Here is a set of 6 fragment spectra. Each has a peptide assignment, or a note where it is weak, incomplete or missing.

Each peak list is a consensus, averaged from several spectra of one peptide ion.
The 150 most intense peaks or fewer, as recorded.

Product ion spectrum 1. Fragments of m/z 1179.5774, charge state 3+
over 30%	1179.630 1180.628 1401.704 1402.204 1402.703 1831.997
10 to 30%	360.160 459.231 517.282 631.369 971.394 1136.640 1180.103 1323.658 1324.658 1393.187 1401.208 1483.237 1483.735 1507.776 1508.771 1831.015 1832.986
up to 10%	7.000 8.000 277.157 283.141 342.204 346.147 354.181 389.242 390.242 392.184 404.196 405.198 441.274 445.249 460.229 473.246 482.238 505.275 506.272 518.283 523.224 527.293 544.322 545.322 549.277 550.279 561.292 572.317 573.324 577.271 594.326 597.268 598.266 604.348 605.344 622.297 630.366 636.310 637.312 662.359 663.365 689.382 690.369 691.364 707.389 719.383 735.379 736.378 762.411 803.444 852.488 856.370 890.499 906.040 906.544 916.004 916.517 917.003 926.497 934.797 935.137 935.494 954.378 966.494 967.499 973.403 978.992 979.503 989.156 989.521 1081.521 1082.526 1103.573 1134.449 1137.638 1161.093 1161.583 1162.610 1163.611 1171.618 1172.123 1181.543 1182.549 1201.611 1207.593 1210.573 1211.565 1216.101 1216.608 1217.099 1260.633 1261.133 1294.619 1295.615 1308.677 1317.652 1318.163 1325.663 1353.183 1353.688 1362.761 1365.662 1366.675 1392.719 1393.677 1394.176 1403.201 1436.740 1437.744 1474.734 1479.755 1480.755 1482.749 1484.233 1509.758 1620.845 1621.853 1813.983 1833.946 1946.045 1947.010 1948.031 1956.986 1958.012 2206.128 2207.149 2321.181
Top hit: LVMDLYPAN[Deamidated]AQDMQDPLLALLEDYNKGDLEK
Probability correct: 0.95
Fragment ions: 389.242 y3, 561.292 y5, 689.382 y6, 803.444 y7, 966.494 y8, 1081.521 y9, 1210.573 y10, 1323.658 y11, 1436.740 y12, 1507.776 y13, 1620.845 y14, 1831.015 y16, 916.004 y16++, 1946.045 y17, 1317.652 y23++, 1353.183 y24++, 1401.704 y25++, 1483.237 y26++, 459.231 b4, 572.317 b5, 735.379 b6, 597.268 y10-NH3++, 1813.983 y16-NH3, 1216.101 y21-NH3++, 1393.187 y25-NH3++, 1474.734 y26-NH3++, 1479.755 b26-H2O++, 544.322 a5, 707.389 a6, 346.147 internal-VMD, 360.160 internal-MDL, 392.184 internal-DLY, 445.249 internal-LYPA, 523.224 internal-MDLY, 460.229 b4 isotope, 545.322 a5 isotope, 573.324 b5 isotope, 736.378 b6 isotope, 916.517 y16++ isotope, 917.003 y16++ 2nd isotope, 967.499 y8 isotope, 1082.526 y9 isotope, 1211.565 y10 isotope, 1216.608 y21-NH3++ isotope, 1217.099 y21-NH3++ 2nd isotope, 1318.163 y23++ isotope, 1324.658 y11 isotope, 1325.663 y11 2nd isotope, 1353.688 y24++ isotope, 1393.677 y25-NH3++ isotope, 1394.176 y25-NH3++ 2nd isotope, 1402.204 y25++ isotope, 1402.703 y25++ 2nd isotope, 1403.201 y25++ 3rd isotope, 1437.744 y12 isotope, 1483.735 y26++ isotope, 1484.233 y26++ 2nd isotope, 1508.771 y13 isotope, 1509.758 y13 2nd isotope, 1621.853 y14 isotope, 1831.997 y16 isotope, 1832.986 y16 2nd isotope

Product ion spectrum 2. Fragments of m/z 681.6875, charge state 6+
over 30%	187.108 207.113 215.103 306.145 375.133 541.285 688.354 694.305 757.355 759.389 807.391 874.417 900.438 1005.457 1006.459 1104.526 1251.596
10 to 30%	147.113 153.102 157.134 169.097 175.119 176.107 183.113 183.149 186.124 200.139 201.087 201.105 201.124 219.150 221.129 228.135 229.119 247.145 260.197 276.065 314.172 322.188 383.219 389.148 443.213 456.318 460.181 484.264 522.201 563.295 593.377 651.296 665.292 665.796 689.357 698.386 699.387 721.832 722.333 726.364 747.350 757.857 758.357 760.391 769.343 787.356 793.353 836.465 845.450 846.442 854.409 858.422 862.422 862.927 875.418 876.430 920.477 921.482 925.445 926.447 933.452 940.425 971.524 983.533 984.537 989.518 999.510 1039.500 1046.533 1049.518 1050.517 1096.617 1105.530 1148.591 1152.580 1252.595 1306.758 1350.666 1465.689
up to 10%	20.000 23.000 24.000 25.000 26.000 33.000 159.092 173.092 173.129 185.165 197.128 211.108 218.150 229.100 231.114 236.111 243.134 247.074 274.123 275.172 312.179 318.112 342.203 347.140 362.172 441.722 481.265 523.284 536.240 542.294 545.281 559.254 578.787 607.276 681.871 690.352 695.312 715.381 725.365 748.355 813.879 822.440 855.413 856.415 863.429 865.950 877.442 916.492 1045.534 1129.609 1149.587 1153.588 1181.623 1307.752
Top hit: LNAQPHGASLYLPMEGLN[Deamidated]C[Carbamidomethyl]YRHAIAPLLFGADHPVLK
Probability correct: 0.90
Fragment ions: 147.113 y1, 260.197 y2, 456.318 y4, 593.377 y5, 836.465 y8, 983.533 y9, 1096.617 y10, 1306.758 y12, 228.135 b2, 989.518 b10, 1152.580 b11, 211.108 b2-NH3, 858.422 b9-H2O, 200.139 a2, 984.537 y9 isotope, 1153.588 b11 isotope, 1307.752 y12 isotope

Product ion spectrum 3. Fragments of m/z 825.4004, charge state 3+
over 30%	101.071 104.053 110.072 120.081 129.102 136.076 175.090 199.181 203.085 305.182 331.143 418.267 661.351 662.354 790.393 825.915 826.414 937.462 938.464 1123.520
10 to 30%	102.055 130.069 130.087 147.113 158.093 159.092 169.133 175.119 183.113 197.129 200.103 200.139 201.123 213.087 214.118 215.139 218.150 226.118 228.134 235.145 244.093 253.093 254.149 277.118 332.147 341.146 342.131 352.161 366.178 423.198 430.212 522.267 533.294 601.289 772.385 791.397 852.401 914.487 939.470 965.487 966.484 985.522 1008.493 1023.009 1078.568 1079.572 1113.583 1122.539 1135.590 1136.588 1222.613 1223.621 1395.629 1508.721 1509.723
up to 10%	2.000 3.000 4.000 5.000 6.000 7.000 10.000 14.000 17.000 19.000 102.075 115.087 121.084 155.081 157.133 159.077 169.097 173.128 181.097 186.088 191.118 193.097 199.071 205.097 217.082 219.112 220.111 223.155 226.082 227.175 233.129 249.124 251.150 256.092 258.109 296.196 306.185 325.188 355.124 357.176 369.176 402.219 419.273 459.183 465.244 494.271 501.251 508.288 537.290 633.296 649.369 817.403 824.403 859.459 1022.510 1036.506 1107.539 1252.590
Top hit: MAQVAVDHILGSEN[Deamidated]AFEGADLSAK
Probability correct: 0.99
Fragment ions: 147.113 y1, 218.150 y2, 305.182 y3, 418.267 y4, 533.294 y5, 661.351 y7, 790.393 y8, 937.462 y9, 1008.493 y10, 1123.520 y11, 1509.723 y15, 203.085 b2, 331.143 b3, 430.212 b4, 501.251 b5, 852.401 b8, 965.487 b9, 1078.568 b10, 1135.590 b11, 1222.613 b12, 129.102 y1-H2O, 130.087 y1-NH3, 200.139 y2-H2O, 201.123 y2-NH3, 772.385 y8-H2O, 175.090 a2, 402.219 a4, 824.403 a8, 159.077 internal-SA, 191.118 internal-AF-CO, 199.071 internal-SE-H2O, 199.181 internal-IL-CO, 200.103 internal-AQ, 217.082 internal-SE, 219.112 internal-AF, 223.155 internal-HI-CO, 227.175 internal-IL, 228.134 internal-QV, 244.093 internal-GAD, 249.124 internal-FE-CO, 251.150 internal-HI, 253.093 internal-DH, 258.109 internal-EGA, 277.118 internal-FE, 352.161 internal-VDH, 357.176 internal-GADL, 366.178 internal-DHI, 423.198 internal-AVDH, 465.244 internal-VDHI, 101.071 immonium Q, 102.055 immonium E, 104.053 immonium M, 110.072 immonium H, 120.081 immonium F, 102.075 immonium Q isotope, 121.084 immonium F isotope, 306.185 y3 isotope, 332.147 b3 isotope, 419.273 y4 isotope, 662.354 y7 isotope, 791.397 y8 isotope, 938.464 y9 isotope, 939.470 y9 2nd isotope, 966.484 b9 isotope, 1079.572 b10 isotope, 1136.588 b11 isotope, 1223.621 b12 isotope

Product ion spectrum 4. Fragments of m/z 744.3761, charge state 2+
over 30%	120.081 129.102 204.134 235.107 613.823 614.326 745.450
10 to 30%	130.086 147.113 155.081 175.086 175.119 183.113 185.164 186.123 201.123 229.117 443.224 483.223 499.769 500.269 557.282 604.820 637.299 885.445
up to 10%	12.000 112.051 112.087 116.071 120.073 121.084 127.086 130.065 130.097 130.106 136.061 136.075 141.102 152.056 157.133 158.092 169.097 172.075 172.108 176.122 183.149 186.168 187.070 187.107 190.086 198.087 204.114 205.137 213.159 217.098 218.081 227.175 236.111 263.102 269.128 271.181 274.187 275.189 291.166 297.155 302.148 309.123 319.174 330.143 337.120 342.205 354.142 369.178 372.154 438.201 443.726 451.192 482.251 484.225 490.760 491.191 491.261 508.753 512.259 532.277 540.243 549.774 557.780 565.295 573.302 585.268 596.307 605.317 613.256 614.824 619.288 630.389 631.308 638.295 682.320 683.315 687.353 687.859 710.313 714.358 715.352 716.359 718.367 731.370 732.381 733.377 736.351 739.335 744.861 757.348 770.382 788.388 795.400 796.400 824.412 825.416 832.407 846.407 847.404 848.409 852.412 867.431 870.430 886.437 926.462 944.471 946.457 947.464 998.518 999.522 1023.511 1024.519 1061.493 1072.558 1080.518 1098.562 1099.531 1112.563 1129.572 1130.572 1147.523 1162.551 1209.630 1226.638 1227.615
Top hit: LVN[Deamidated]TNVDQAAAASGR
Probability correct: 0.50
Also possible: LVNTN[Deamidated]VDQAAAASGR - 0.35
The peaks do not settle the modification site.
Fragment ions (top candidate): 175.119 y1, 319.174 y3, 532.277 y6, 731.370 y8, 846.407 y9, 213.159 b2, 757.348 b7, 885.445 b8, 1098.562 b11, 158.092 y1-NH3, 302.148 y3-NH3, 443.224 y5-H2O, 714.358 y8-NH3, 739.335 b7-H2O, 867.431 b8-H2O, 1080.518 b11-H2O, 185.164 a2, 112.087 immonium R-NH3, 176.122 y1 isotope, 732.381 y8 isotope, 733.377 y8 2nd isotope, 886.437 b8 isotope

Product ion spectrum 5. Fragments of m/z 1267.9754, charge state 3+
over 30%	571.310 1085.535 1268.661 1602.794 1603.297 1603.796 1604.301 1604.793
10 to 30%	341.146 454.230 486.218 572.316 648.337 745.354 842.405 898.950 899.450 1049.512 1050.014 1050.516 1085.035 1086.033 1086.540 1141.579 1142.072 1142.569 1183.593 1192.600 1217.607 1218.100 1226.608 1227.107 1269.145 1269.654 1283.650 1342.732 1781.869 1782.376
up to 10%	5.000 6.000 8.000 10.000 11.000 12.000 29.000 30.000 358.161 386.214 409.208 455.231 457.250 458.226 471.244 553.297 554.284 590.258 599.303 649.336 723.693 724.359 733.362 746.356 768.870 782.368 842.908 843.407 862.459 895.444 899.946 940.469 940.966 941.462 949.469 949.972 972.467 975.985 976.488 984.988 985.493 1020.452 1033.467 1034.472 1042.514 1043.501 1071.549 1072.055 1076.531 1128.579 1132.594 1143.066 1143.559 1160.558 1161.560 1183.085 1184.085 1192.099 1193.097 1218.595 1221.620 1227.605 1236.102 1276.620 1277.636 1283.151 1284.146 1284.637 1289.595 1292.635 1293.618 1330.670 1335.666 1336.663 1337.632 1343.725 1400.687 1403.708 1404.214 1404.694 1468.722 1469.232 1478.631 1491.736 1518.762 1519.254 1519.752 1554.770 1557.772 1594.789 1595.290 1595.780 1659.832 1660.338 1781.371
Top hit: LSAC[Carbamidomethyl]HNVLFTGHQAFLTAEALTSISQTTLQN[Deamidated]LSNL
Probability correct: 0.50
Also possible: LSAC[Carbamidomethyl]HNVLFTGHQAFLTAEALTSISQTTLQNLSN[Deamidated]L - 0.40
The peaks do not settle the modification site.
Fragment ions (top candidate): 1132.594 y10, 782.368 b7, 895.444 b8, 1042.514 b9, 1337.632 b12, 733.362 b13++, 768.870 b14++, 842.405 b15++, 898.950 b16++, 949.469 b17++, 984.988 b18++, 1049.512 b19++, 1085.035 b20++, 1141.579 b21++, 1192.099 b22++, 1335.666 b25++, 724.359 b13-H2O++, 940.469 b17-H2O++, 975.985 b18-H2O++, 976.488 b18-NH3++, 1076.531 b20-NH3++, 1183.085 b22-H2O++, 1226.608 b23-H2O++, 1283.151 b24-H2O++, 1491.736 b28-H2O++, 458.226 internal-TLQN[Deamidated], 842.908 b15++ isotope, 843.407 b15++ 2nd isotope, 899.450 b16++ isotope, 899.946 b16++ 2nd isotope, 940.966 b17-H2O++ isotope, 941.462 b17-H2O++ 2nd isotope, 949.972 b17++ isotope, 985.493 b18++ isotope, 1043.501 b9 isotope, 1050.014 b19++ isotope, 1050.516 b19++ 2nd isotope, 1085.535 b20++ isotope, 1086.033 b20++ 2nd isotope, 1086.540 b20++ 3rd isotope, 1142.072 b21++ isotope, 1142.569 b21++ 2nd isotope, 1143.066 b21++ 3rd isotope, 1183.593 b22-H2O++ isotope, 1184.085 b22-H2O++ 2nd isotope, 1192.600 b22++ isotope, 1193.097 b22++ 2nd isotope, 1227.107 b23-H2O++ isotope, 1227.605 b23-H2O++ 2nd isotope, 1283.650 b24-H2O++ isotope, 1284.146 b24-H2O++ 2nd isotope, 1284.637 b24-H2O++ 3rd isotope

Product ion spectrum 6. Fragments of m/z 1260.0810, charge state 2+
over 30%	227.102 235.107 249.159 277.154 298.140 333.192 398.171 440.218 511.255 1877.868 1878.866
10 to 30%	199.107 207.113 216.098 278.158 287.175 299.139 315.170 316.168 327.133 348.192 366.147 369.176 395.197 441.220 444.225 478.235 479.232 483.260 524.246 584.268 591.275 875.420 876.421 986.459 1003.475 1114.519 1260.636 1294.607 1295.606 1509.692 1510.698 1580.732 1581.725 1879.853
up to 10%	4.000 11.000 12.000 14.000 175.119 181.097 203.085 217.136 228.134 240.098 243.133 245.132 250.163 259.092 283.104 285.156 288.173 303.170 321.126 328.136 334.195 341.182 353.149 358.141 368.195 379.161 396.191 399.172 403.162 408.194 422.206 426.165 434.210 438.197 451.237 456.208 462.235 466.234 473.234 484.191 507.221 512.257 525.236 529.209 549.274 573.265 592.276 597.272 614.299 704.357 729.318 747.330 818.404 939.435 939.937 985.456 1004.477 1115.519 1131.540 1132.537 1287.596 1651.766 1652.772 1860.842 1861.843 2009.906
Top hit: LYYAMPEAASQYQQGNIEEWK
Probability correct: 0.99
Fragment ions: 333.192 y2, 462.235 y3, 591.275 y4, 704.357 y5, 818.404 y6, 875.420 y7, 1003.475 y8, 1131.540 y9, 1294.607 y10, 1509.692 y12, 1580.732 y13, 1651.766 y14, 1877.868 y16, 277.154 b2, 440.218 b3, 511.255 b4, 939.435 b8, 316.168 y2-NH3, 444.225 y3-H2O, 573.265 y4-H2O, 986.459 y8-NH3, 1114.519 y9-NH3, 1860.842 y16-NH3, 422.206 b3-H2O, 249.159 a2, 483.260 a4, 199.107 internal-PE-CO, 203.085 internal-AM, 207.113 internal-YA-CO, 216.098 internal-SQ, 227.102 internal-PE, 228.134 internal-NI, 235.107 internal-YA, 243.133 internal-IE, 259.092 internal-EE, 285.156 internal-GNI, 298.140 internal-PEA, 299.139 internal-YY-CO, 327.133 internal-YY, 358.141 internal-MPE, 366.147 internal-YAM, 369.176 internal-PEAA, 379.161 internal-SQY, 398.171 internal-YYA, 456.208 internal-PEAAS, 507.221 internal-SQYQ, 529.209 internal-YYAM, 584.268 internal-PEAASQ, 250.163 a2 isotope, 278.158 b2 isotope, 328.136 internal-YY isotope, 334.195 y2 isotope, 399.172 internal-YYA isotope, 441.220 b3 isotope, 512.257 b4 isotope, 592.276 y4 isotope, 876.421 y7 isotope, 1004.477 y8 isotope, 1115.519 y9-NH3 isotope, 1132.537 y9 isotope, 1295.606 y10 isotope, 1510.698 y12 isotope, 1581.725 y13 isotope, 1652.772 y14 isotope, 1861.843 y16-NH3 isotope, 1878.866 y16 isotope, 1879.853 y16 2nd isotope

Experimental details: The specimen is from Escherichia coli. Fragmentation by HCD.